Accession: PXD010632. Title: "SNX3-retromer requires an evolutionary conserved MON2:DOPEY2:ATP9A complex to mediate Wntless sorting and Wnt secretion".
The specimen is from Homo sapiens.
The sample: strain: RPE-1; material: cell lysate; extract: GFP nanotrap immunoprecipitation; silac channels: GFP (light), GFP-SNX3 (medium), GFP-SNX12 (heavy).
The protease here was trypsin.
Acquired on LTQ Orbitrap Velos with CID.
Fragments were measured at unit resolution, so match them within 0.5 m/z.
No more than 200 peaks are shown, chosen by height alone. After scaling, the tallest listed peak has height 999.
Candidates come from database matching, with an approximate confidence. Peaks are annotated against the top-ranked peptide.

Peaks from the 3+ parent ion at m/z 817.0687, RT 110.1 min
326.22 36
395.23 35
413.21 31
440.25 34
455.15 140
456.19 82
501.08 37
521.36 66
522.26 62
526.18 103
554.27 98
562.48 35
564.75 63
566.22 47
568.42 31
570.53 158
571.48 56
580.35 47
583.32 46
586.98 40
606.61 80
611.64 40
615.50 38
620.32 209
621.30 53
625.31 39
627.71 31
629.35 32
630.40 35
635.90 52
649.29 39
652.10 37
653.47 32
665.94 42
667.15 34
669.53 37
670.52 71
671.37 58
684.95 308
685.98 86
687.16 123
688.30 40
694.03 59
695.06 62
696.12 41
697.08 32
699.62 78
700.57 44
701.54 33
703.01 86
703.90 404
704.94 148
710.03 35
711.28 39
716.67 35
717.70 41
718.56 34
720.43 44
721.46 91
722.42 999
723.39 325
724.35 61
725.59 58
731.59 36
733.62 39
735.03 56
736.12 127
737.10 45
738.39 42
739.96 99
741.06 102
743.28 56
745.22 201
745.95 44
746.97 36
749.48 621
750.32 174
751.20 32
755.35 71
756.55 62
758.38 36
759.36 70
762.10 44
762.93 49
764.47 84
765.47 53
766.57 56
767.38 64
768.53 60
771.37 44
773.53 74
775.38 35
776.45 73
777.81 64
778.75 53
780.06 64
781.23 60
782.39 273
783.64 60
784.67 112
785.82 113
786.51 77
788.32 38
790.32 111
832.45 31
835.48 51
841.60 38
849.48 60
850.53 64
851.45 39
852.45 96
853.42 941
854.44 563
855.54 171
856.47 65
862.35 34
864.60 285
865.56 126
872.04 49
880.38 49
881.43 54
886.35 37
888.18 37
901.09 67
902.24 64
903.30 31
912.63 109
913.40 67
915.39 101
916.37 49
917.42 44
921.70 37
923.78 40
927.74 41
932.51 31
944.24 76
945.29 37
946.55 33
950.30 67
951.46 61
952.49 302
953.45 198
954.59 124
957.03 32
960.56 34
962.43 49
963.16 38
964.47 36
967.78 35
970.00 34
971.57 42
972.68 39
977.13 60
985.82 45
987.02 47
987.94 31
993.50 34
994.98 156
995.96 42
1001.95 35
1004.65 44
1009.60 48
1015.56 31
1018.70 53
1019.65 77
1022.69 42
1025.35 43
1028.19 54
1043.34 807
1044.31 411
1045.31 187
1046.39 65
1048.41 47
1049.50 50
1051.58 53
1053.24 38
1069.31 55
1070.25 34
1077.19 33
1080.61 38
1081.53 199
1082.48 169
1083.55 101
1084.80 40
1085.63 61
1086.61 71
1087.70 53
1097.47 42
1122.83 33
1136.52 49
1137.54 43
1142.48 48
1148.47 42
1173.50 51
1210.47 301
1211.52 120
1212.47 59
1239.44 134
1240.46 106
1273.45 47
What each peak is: 413.21 = y3 +EEK(+8), 526.18 = y4 +L, 625.31 = y5 +V, 722.42 = y6 +P, 853.42 = y7 +M, 952.49 = y8 +V, 1081.53 = y9 +E, 1210.47 = y10 +E, 703.90 = y12(2+) +PV, 915.39 = b7, 1043.34 = b8 +Q, 1239.44 = b10 +PV, 620.32 = b10(2+), 684.95 = b11(2+) +E, 749.48 = b12(2+) +E, 864.60 = b14(2+) +VM, 790.32 = b13-NH3(2+) or b13-H2O(2+), 723.39 = y6 iso1, 854.44 = y7 iso1, 916.37 = b7 iso1, 953.45 = y8 iso1, 1044.31 = b8 iso1, 1211.52 = y10 iso1, 1240.46 = b10 iso1
Suggested sequence: VWAHYEEQPVEEVMPVLEEK(+8) - 99%
Formula: C105[13C]6H165N23[15N]2O35S; Precursor error: +3.3 ppm; Explained intensity: 42%; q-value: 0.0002; From protein: Staphylococcal nuclease domain-containing protein 1 (SND1, Q7KZF4); Residues: 657-676; Species: Homo sapiens; Measured neutral mass: 2448.184 Da; Residues whose order the peaks leave open: V1-E7, P9-V10, E18-K20